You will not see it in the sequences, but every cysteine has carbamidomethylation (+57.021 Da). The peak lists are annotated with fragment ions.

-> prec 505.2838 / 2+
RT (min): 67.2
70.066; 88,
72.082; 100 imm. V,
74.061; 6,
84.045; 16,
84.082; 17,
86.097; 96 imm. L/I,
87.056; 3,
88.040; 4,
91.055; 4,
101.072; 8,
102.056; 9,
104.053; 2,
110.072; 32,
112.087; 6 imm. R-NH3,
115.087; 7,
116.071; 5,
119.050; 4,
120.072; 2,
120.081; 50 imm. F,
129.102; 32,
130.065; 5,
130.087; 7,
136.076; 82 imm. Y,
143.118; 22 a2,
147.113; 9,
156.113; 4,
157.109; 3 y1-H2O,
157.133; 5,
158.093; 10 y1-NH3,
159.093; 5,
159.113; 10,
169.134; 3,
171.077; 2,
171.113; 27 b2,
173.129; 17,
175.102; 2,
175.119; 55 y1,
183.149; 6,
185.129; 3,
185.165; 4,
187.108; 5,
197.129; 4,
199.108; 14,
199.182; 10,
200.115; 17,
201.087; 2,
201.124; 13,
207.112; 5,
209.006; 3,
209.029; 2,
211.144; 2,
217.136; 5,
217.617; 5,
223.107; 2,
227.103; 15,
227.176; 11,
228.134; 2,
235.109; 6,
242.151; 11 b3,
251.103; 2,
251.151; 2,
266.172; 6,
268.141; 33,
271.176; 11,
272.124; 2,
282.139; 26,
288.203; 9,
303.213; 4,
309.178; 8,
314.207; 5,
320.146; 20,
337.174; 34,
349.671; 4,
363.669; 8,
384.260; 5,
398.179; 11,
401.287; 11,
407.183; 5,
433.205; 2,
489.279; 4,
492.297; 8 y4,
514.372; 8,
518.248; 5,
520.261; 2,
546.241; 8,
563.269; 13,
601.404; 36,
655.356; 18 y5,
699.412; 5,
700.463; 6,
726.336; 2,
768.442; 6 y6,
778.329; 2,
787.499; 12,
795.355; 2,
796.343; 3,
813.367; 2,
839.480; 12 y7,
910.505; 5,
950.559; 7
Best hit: VAALYAFVR (90%)
PTMs: none
Chemical formula: C49H76N12O11
Mass error: -22.4 ppm
Matched intensity: 39%
From protein: UBX domain-containing protein (UBXN6, A0ABI8AR73)
Location: 359-367
Precursor neutral mass: 1008.553 Da
Stretches of unproven order: V1-A2, A6-V8

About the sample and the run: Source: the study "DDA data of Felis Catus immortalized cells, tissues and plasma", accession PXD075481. The sample was prepared from Felis catus. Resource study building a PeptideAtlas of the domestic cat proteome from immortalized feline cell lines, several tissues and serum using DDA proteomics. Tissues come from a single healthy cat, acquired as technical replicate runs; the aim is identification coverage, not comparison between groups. Sample details: material: brain tissue; health: healthy. enzyme=trypsin. Which instrument and fragmentation? Q Exactive HF and HCD.